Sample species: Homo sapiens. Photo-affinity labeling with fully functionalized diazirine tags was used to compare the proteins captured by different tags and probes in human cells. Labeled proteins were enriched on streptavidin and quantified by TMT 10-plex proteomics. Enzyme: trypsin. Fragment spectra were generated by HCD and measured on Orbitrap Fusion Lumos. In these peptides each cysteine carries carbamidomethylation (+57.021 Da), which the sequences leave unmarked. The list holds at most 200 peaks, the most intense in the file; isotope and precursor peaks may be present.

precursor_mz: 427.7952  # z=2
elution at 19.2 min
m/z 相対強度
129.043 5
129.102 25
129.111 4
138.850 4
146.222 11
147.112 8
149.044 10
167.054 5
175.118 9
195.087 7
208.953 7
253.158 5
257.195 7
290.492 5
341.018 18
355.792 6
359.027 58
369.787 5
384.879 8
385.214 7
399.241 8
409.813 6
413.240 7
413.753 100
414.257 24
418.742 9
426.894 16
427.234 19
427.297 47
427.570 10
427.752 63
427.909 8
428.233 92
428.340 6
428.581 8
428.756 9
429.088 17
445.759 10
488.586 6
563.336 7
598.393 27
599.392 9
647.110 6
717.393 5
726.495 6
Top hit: KKPALVAK
Estimated probability: 60%
Close rivals: -
Neutral mass: 853.576 Da
Ion assignments: 598.39 = y6, 129.10 = y1-H2O, 599.39 = y6 13C, 147.11 = y1, 257.20 = b2, 726.50 = y7